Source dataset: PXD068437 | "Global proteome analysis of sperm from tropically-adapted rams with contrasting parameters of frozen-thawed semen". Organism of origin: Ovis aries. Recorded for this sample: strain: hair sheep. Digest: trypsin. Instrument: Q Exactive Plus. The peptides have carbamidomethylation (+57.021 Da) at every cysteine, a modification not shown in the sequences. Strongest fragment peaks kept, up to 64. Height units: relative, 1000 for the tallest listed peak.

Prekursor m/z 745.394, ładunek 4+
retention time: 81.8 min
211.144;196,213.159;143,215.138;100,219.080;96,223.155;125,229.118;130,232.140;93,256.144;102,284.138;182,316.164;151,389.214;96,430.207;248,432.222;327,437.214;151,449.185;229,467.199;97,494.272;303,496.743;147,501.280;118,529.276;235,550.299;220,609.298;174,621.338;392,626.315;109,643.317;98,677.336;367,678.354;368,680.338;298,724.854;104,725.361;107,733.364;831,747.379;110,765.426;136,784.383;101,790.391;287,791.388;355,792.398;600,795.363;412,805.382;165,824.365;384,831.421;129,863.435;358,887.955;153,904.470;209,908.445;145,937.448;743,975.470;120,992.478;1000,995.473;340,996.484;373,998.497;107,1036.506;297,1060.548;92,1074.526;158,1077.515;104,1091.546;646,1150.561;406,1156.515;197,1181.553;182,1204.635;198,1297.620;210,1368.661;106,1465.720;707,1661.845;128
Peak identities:
LP internal	211.144
VI internal	213.159
a2	223.155
DL internal	229.118
PAF internal	316.164
y4	389.214
PAFN internal	430.207
b9++	432.222
b4	437.214
b10++	496.743
PAFNV internal	529.276
b5	550.299
b6	621.338
b7	678.354
y15-NH3++	724.854
y15-NH3++ iso1	725.361
y15++	733.364
b8	792.398
y9	824.365
y17++	831.421
b9	863.435
y18++	887.955
y10	937.448
b10	992.478
y11	1036.506
b11-NH3	1074.526
b11	1091.546
y12	1150.561
b12	1204.635
y13	1297.620
y14	1368.661
y15	1465.720
y17	1661.845
ID: HIADLAGNAEVILPVPAFNVIN(-17.03)GGSHAGNK
Reliability: uncertain
Lower-ranked matches: HIADLAGNAEVILPVPAFNVINGGSHAGN(-17.03)K (outside chance)
Neutral mass: 2977.547 Da